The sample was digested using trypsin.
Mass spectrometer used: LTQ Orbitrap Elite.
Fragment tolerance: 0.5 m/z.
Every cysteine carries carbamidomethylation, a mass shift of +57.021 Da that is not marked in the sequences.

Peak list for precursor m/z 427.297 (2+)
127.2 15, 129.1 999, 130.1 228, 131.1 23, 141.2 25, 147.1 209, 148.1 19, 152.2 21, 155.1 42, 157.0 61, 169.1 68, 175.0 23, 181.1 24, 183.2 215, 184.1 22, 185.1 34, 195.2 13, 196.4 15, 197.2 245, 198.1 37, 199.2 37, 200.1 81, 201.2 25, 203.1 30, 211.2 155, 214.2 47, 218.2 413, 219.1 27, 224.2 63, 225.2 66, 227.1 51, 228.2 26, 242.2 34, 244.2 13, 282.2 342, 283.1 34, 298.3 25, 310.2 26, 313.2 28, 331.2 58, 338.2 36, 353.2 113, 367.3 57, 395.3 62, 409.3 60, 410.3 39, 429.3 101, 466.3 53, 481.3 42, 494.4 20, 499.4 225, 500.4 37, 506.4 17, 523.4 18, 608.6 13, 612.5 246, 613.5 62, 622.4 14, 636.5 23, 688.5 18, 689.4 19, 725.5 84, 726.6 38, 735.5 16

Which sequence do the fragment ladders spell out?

Given a precursor m/z of 427.297 and a charge of 2+, the neutral mass equals 852.579 Da.

y-ion ladder, read starting at the C-terminus, from H2O plus a proton (19.018):
y1 147.1: +128.1 = K/Q
y2 218.2: +71.1 = A
y3 331.2: +113.0 = L/I
y5 499.4: +168.2 = maybe A + P; order not shown
y6 612.5: +113.1 = L/I
y7 725.5: +113.0 = L/I
Delta (MH+ - last y): 128.1 = K/Q

b ions: N-terminus first, starting mass one proton (1.007):
b2 242.2: +241.2 = maybe K/Q + L/I; order not shown
b 523.4: +281.2 = a gap, left open
b 636.5: +113.1 = L/I
What remains between the final b ion and the whole peptide (MH+, less water)? 199.1 = maybe A + K/Q; order not shown

Result: (K/Q)LL<gap 168.2>LA(K/Q), incomplete where a mass is shown. Any L could be I.

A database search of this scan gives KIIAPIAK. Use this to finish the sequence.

The gap of 168.2 is AP, calculated 168.090.
Whole peptide: calculated 852.580 Da, measured 852.579.

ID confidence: 99%
Marked peaks:
129.1: y1-H2O+
218.2: y2+
612.5: y6+
499.4: y5+
147.1: y1+
725.5: y7+
200.1: y2-H2O+
225.2: b2-NH3+
224.2: b2-H2O+
613.5: y6+ 13C
409.3: b4-NH3+
331.2: y3+
214.2: a2+
481.3: y5-H2O+
726.6: y7+ 13C
500.4: y5+ 13C
338.2: b3-NH3+
242.2: b2+
636.5: b6+
523.4: b5+